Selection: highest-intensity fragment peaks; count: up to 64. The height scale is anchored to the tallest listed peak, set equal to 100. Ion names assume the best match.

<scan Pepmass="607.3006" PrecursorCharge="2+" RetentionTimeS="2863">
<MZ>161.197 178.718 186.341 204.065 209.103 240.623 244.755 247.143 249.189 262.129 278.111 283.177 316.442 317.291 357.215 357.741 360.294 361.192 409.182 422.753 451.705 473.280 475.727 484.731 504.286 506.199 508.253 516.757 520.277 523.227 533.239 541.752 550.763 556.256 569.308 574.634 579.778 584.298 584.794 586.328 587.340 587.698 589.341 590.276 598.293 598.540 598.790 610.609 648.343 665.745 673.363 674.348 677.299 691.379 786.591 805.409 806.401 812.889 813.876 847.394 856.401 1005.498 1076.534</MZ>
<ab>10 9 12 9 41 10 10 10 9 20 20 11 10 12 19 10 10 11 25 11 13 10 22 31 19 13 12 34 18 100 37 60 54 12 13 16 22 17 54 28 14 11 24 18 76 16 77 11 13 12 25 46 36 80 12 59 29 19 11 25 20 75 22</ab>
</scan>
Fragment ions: b2+ (209.10) | b3-H2O+ (262.13) | internal YN (278.11) | internal PGK (283.18) | b4+ (409.18) | b9-H2O++ (475.73) | b9++ (484.73) | b5-NH3+ (506.20) | y4-NH3+ (520.28) | b5+ (523.23) | b10-NH3++ (533.24) | b10++ (541.75) | precursor-H2O++ (598.29) | precursor-NH3++ (598.79) | y6-NH3+ (674.35) | b7+ (677.30) | y6+ (691.38) | y9+ (1005.50) | y10+ (1076.53)
Sequence: HAAENPGKYNI - firm
PTMs: none
Precursor mass error: -1.7 ppm
Explained intensity: 51%
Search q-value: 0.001
Organism: Homo sapiens
Measured neutral mass: 1212.587 Da
Order taken from the database: A3-E4, P6-G7, K8-Y9

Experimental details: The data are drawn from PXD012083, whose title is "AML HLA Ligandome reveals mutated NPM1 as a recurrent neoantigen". Taxon: Homo sapiens. Sample details: material: peripheral blood mononuclear cells; clinical group: acute myeloid leukemia; extract: HLA-bound peptides (immunoprecipitation). The analysis was done without digesting the sample with a protease. The fragments were produced by CID.